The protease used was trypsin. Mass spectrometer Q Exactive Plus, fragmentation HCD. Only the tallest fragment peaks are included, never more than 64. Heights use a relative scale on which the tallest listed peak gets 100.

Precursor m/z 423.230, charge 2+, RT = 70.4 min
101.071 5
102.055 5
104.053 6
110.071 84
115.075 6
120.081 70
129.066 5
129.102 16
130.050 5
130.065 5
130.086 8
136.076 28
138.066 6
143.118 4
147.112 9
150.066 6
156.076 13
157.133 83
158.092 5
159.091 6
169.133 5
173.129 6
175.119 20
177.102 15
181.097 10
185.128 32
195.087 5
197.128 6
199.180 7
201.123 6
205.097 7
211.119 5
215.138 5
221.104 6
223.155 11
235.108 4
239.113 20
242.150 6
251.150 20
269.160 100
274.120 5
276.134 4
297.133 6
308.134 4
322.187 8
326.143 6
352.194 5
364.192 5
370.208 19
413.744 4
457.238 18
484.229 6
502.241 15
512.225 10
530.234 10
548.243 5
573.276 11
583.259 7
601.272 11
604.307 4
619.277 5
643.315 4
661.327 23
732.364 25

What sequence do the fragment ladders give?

The precursor's neutral mass is 844.445 Da, given m/z 423.230 and charge 2+.

The y-ion series, read from the C-terminus, with a start of 19.018 (water plus a proton):
y2 269.160: +250.142 = a gap that fits H + L/I (order open)
y3 370.208: +101.048 = T
y4 457.238: +87.030 = S
y5 604.307: +147.069 = F
y6 661.327: +57.020 = G
y7 732.364: +71.037 = A
From: last y ion; to: whole peptide (MH+); difference: 113.09 = L/I

b ions in order from the N-terminus, measured from a proton (1.007):
b2 185.128: +184.121 = a gap that fits A + L/I (order open)
b3 242.150: +57.022 = G

So far the sequence reads LAGFST{250.142}, with masses in place of the unread parts. Leu and Ile weigh the same, so both are written L.

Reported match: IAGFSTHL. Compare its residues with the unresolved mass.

HL accounts for the 250.142 gap (calc. 250.143).
The peptide's calculated mass is 844.444 Da.

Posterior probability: 99%
Ions assigned:
ion	m/z
y2+	269.16
y3+	370.21
y4+	457.24
y5+	604.31
y6+	661.33
y7+	732.36
b2+	185.13
b3+	242.15
y2-H2O+	251.15
y3-H2O+	352.19
y6-H2O+	643.32
a2+	157.13
internal-AG-CO	101.07
internal-AG	129.07
internal-GF-CO	177.10
internal-GF	205.10
internal-TH-CO	211.12
internal-TH-H2O	221.10
internal-FS	235.11
internal-TH	239.11
internal-AGF	276.13
internal-STH-H2O	308.13
internal-STH	326.14
Imm-H	110.07
Imm-F	120.08